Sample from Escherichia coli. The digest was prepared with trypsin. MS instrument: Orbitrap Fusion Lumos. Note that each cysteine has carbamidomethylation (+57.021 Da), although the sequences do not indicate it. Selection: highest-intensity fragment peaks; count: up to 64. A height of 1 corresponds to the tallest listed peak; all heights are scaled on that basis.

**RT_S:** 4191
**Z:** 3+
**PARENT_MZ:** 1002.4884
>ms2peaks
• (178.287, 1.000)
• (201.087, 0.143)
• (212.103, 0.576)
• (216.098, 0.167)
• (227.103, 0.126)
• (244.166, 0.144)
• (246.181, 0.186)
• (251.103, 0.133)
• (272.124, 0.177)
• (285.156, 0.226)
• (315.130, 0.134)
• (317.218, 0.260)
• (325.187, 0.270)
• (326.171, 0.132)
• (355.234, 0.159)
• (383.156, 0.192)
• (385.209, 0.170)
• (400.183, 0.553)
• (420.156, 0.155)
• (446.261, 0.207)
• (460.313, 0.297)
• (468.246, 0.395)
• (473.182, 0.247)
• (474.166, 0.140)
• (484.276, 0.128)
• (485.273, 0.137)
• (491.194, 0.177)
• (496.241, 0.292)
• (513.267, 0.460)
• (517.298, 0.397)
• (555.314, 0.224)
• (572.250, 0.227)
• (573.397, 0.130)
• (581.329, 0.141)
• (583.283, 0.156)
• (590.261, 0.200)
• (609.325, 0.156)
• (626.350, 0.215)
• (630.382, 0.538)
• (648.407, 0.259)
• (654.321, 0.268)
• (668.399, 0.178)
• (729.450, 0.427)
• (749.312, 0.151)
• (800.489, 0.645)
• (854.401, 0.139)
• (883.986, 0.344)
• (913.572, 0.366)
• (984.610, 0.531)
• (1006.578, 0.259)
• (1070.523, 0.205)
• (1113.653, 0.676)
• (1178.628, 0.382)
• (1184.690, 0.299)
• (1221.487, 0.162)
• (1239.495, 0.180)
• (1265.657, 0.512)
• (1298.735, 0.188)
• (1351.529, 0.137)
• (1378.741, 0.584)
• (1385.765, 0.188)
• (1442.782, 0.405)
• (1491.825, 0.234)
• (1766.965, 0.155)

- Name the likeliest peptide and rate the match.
  GM[Oxidation]NTAVGDEGGYAPNLGSNAEALAVIAEAVK (99%)

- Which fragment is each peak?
  201.09 int. AE; 212.10 int. PN; 216.10 int. NT; 246.18 y2; 272.12 int. VGD; 285.16 int. NLG; 315.13 int. NAE; 317.22 y3; 325.19 int. PNL; 355.23 int. ALAV; 385.21 int. AEAL; 420.16 b4; 446.26 y4; 473.18 b5-H2O; 474.17 b5-NH3; 491.19 b5; 517.30 y5; 572.25 b6-H2O; 583.28 b7-CH4SO; 590.26 b6; 630.38 y6; 729.45 y7; 800.49 y8; 883.99 y18²⁺; 913.57 y9; 984.61 y10; 1113.65 y11; 1184.69 y12; 1221.49 b13-H2O; 1239.50 b13; 1298.74 y13; 1385.77 y14; 1442.78 y15; 1766.97 y18

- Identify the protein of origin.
  Enolase (eno, P0A6Q1), residues 201 to 231.

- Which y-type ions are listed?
  y2, y3, y4, y5, y6, y7, y8, y9, y10, y11, y12, y13, y14, y15 and y18.

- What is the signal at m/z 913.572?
  What appears at m/z 913.572 is y9, namely the last 9 residues (LAVIAEAVK), charge 1+.